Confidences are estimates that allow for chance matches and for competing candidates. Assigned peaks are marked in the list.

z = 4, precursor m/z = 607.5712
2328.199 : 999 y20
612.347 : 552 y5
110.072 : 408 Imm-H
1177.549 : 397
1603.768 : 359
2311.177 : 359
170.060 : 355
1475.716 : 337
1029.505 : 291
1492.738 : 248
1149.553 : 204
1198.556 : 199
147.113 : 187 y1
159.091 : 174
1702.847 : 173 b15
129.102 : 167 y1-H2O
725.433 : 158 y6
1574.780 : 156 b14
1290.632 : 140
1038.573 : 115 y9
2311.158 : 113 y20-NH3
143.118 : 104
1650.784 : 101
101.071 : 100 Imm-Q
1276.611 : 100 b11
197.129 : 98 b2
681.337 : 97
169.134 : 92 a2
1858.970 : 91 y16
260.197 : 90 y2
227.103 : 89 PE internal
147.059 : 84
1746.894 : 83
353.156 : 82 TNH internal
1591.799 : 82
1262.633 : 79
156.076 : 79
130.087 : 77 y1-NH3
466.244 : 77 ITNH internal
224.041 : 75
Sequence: VPEDKIEVDNHIANQITNHIK
Assignment confidence: very strong
PTMs: none | Chemical formula: C105H171N31O35 | Monoisotopic mass: 2426.2554 Da | Precursor mass error: +0.1 ppm | Bonds covered: 10 of 20 | From protein: Uncharacterized protein YqaP (yqaP, P45913) | Species: Bacillus subtilis | Residues the ladder does not order: E3-K5, I6-H11, A13-N14, T17-H19

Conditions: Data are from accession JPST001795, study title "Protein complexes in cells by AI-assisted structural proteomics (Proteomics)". The biological source of the sample is Bacillus subtilis subsp. subtilis str. 168. In-cell crosslinking mass spectrometry (DSSO crosslinker) and co-fractionation mass spectrometry were combined to identify protein–protein interactions in Bacillus subtilis 168. The interactions were then modelled with AlphaFold-Multimer. A whole-cell label-free proteome of untreated cells was used to estimate protein abundance. Sample details: strain: 168. Proteins were proteolysed with trypsin. Note that the instrument was Q Exactive.